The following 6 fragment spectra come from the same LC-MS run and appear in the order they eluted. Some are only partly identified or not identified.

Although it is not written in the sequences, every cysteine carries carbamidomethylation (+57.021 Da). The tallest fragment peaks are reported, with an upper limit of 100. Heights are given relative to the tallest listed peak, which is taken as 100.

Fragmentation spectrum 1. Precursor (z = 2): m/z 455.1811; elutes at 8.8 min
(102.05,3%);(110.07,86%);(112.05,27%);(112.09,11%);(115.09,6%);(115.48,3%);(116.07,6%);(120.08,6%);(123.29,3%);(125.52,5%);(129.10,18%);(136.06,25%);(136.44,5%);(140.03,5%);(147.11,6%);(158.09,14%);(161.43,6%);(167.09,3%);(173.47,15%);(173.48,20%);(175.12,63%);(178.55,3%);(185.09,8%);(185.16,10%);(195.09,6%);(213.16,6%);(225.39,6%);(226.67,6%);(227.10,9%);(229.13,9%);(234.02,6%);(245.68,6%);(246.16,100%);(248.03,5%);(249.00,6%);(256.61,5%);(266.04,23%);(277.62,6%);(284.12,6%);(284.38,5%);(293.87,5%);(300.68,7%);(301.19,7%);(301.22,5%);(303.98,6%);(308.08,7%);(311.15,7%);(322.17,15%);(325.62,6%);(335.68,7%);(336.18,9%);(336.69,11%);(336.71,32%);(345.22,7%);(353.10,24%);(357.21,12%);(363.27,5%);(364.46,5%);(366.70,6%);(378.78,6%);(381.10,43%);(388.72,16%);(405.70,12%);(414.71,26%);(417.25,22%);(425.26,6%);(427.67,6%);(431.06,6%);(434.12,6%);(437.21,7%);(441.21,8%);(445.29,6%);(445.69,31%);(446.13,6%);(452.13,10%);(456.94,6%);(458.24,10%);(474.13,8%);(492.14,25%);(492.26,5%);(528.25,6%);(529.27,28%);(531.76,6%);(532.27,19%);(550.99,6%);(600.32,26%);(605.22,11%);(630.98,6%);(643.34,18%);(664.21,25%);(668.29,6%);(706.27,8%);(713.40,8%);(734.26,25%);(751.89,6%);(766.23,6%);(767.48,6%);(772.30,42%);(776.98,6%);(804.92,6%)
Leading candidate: HY(ph)APDAR (probable)
Taxon: Alicyclobacillus acidoterrestris
Identified fragments:
y1	175.12
y2	246.16
y4	458.24
y5	529.27
y6	772.30
b2	381.10
b3	452.13
b5	664.21
y1-NH3	158.09
y2-NH3	229.13
y4-NH3	441.21
b3-H2O	434.12
a2	353.10
internal APD	284.12
imm. H	110.07
imm. R-NH3	112.09

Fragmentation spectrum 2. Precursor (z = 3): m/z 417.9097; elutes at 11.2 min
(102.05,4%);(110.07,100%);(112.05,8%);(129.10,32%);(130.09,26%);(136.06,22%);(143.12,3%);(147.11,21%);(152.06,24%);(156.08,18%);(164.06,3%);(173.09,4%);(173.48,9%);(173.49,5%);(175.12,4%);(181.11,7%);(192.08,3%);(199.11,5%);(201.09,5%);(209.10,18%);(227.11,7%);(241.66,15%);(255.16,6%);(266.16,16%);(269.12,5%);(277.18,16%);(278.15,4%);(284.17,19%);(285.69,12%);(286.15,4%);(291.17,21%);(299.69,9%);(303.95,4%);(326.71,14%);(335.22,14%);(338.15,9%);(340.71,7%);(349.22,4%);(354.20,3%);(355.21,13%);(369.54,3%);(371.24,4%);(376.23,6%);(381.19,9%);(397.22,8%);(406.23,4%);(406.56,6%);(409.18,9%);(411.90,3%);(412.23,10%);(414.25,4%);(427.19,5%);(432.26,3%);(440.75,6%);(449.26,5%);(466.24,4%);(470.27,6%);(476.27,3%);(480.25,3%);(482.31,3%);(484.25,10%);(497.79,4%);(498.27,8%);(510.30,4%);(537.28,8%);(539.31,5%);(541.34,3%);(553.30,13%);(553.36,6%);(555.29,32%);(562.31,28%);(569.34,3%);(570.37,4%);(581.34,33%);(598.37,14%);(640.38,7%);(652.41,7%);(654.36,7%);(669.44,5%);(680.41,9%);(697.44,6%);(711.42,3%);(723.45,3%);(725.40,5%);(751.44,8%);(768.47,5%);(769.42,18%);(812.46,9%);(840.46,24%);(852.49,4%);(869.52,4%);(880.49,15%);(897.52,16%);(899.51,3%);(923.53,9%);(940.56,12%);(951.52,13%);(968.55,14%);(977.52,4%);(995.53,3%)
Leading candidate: KERIAVAEAHK (secure)
Taxon: Alicyclobacillus acidoterrestris
Identified fragments:
y1	147.11
y2	284.17
y3	355.21
y4	484.25
y5	555.29
y5(2+)	278.15
y6	654.36
y7	725.40
y9(2+)	497.79
y10(2+)	562.31
b3	414.25
b5	598.37
b5(2+)	299.69
b6	697.44
b6(2+)	349.22
b7	768.47
b8	897.52
b8(2+)	449.26
b9	968.55
b10(2+)	553.30
y1-H2O	129.10
y1-NH3	130.09
y2-H2O	266.16
y4-H2O	466.24
y5-H2O	537.28
b3-NH3	397.22
b3-NH3(2+)	199.11
b4-NH3	510.30
b4-H2O(2+)	255.16
b5-NH3	581.34
b5-NH3(2+)	291.17
b6-NH3	680.41
b6-NH3(2+)	340.71
b7-NH3	751.44
b7-NH3(2+)	376.23
b8-NH3	880.49
b8-NH3(2+)	440.75
b9-NH3	951.52
b9-NH3(2+)	476.27
a5	570.37
a6	669.44
a8	869.52
a9	940.56
precursor-H2O(3+)	411.90
precursor-NH3(3+)	412.23
internal AE-CO	173.09
internal AH-CO	181.11
internal AE	201.09
internal AH	209.10
internal ER	286.15
internal EAH	338.15
internal AEAH	409.18
internal ERIA	470.27
imm. E	102.05
imm. H	110.07

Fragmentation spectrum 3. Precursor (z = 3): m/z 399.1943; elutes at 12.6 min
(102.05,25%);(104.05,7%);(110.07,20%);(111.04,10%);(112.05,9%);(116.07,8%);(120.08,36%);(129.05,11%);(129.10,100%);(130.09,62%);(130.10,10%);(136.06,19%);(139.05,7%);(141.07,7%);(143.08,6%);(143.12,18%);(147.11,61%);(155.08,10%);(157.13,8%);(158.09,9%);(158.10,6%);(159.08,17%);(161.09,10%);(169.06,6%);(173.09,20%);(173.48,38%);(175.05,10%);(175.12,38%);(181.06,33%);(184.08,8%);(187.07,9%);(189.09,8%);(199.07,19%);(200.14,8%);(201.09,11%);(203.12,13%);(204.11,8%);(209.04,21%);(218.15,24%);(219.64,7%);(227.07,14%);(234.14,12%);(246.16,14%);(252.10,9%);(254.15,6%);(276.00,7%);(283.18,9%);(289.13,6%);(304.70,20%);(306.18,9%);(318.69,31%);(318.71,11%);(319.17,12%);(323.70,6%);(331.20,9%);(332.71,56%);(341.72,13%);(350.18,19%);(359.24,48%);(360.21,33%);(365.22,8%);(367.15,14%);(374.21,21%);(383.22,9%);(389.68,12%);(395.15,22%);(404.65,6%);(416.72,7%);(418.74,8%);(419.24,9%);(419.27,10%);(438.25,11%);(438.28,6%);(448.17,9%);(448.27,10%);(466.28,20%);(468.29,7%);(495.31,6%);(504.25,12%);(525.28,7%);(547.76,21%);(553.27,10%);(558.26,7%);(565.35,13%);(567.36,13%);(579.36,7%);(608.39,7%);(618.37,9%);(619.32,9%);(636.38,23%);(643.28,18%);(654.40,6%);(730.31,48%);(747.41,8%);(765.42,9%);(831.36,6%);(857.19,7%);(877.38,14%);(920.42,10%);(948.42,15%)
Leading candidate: TSQRADGDFAK (secure)
Taxon: Alicyclobacillus acidoterrestris
Identified fragments:
y1	147.11
y2	218.15
y3	365.22
y9(2+)	504.25
y10(2+)	547.76
b2	189.09
b8	831.36
y1-H2O	129.10
y1-NH3	130.09
y2-H2O	200.14
a2	161.09
imm. F	120.08

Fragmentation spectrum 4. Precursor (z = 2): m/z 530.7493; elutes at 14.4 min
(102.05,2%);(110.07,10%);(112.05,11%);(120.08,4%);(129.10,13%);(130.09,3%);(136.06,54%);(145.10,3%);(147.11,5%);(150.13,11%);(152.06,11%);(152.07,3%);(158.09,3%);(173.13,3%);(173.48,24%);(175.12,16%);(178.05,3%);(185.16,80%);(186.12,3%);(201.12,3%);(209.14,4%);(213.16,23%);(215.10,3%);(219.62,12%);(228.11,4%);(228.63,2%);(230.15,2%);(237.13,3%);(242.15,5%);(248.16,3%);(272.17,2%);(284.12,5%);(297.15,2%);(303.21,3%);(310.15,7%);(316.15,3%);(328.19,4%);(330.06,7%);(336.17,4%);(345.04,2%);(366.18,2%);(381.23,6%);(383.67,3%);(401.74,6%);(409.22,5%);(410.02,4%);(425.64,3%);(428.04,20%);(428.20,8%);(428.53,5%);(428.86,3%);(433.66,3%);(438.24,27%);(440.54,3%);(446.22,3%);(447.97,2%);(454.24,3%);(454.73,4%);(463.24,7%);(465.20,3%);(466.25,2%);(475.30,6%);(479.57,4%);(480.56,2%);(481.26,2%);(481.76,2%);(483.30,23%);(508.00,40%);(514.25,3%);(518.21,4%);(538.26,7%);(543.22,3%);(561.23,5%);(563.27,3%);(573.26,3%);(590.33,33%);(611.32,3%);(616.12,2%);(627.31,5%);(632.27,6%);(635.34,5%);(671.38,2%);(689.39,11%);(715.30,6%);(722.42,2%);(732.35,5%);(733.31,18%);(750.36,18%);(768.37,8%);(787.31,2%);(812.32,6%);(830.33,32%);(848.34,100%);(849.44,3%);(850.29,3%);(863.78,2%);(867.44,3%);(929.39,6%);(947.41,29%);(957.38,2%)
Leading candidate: IVDTEY(ph)IK (favoured); alternatively IVDT(ph)EYIK (outside chance)
The fragments leave the site open.
Taxon: Alicyclobacillus acidoterrestris
Identified fragments (top candidate):
y1	147.11
y4	632.27
y5	733.31
y6	848.34
y7	947.41
b2	213.16
b3	328.19
y1-H2O	129.10
y1-NH3	130.09
y5-H2O	715.30
y6-H2O	830.33
y7-H2O	929.39
y7-H2O(2+)	465.20
a2	185.16
precursor-H3PO4(2+)	481.76
internal VDT	316.15
imm. E	102.05

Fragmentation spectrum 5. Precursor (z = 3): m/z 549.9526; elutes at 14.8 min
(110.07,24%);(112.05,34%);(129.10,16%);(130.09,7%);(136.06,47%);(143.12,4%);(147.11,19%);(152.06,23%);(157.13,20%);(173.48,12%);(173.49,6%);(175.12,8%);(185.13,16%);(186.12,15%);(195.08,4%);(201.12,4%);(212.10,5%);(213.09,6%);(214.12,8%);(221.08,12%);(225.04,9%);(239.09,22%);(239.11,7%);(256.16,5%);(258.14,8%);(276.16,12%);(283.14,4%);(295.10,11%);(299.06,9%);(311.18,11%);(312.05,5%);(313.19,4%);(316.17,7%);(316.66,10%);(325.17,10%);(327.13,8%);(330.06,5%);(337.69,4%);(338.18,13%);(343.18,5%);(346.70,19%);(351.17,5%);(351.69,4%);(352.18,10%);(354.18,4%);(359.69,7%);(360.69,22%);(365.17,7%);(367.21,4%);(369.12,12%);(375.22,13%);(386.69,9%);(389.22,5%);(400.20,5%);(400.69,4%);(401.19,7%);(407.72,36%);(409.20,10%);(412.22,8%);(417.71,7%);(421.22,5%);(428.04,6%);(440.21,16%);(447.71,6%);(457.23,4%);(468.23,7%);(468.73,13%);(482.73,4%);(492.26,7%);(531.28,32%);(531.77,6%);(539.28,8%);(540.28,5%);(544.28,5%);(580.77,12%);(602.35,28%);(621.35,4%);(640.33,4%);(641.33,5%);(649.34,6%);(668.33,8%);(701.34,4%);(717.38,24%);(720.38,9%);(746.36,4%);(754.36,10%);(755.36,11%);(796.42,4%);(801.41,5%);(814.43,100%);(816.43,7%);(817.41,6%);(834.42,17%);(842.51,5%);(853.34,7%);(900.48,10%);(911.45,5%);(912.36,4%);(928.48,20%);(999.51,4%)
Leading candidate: HTKPNAANPDGGIVEK (secure)
Taxon: Alicyclobacillus acidoterrestris
Identified fragments:
y1	147.11
y2	276.16
y3	375.22
y6	602.35
y7	717.38
y8	814.43
y8(2+)	407.72
y9	928.48
y10	999.51
y13(2+)	641.33
b2	239.11
b3	367.21
b6	649.34
b6(2+)	325.17
b7	720.38
b7(2+)	360.69
b8	834.42
b8(2+)	417.71
b12(2+)	580.77
y1-H2O	129.10
y1-NH3	130.09
y2-H2O	258.14
y8-H2O	796.42
y9-NH3	911.45
b6-H2O(2+)	316.17
b6-NH3(2+)	316.66
b7-H2O(2+)	351.69
b7-NH3(2+)	352.18
b8-NH3(2+)	409.20
b9-H2O(2+)	457.23
a6	621.35
precursor-NH3(3+)	544.28
internal PN	212.10
internal PD	213.09
internal PNA	283.14
internal NPD	327.13
internal PNAA	354.18
internal PDGGI	440.21
internal PDGGIV	539.28
imm. H	110.07

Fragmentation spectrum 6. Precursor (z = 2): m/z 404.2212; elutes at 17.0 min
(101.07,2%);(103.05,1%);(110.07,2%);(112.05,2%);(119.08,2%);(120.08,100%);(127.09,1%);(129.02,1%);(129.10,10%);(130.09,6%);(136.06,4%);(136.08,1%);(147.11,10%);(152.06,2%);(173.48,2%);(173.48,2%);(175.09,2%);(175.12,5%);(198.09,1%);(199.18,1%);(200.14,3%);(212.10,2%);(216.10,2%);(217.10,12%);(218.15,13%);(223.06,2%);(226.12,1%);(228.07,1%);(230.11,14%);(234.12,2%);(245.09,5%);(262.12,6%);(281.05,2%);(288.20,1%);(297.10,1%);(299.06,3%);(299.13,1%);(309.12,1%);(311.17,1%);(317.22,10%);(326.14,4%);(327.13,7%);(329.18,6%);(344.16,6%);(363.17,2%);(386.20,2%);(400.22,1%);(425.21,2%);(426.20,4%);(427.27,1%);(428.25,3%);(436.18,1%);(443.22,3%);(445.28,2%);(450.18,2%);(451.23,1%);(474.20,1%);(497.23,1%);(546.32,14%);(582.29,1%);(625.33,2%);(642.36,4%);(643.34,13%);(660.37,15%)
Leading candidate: FNTQVAK (secure)
Taxon: Alicyclobacillus acidoterrestris
Identified fragments:
y1	147.11
y2	218.15
y3	317.22
y4	445.28
y5	546.32
y6	660.37
b2	262.12
b3	363.17
y1-H2O	129.10
y1-NH3	130.09
y2-H2O	200.14
y4-H2O	427.27
y4-NH3	428.25
y6-H2O	642.36
y6-NH3	643.34
b2-NH3	245.09
b4-NH3	474.20
a2	234.12
internal NT-H2O	198.09
internal TQ-H2O	212.10
internal NT	216.10
internal TQ	230.11
internal TQV-H2O	311.17
internal NTQ-H2O	326.14
internal TQV	329.18
internal NTQ	344.16
internal TQVA	400.22
internal NTQV	443.22
imm. Q	101.07
imm. F	120.08

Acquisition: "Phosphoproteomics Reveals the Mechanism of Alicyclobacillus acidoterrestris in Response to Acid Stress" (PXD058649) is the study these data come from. Sample species: Alicyclobacillus acidoterrestris. Recorded for this sample: material: cells; medium: AAM medium. Digested with trypsin. Spectra were acquired by HCD fragmentation; the instrument was Q Exactive HF.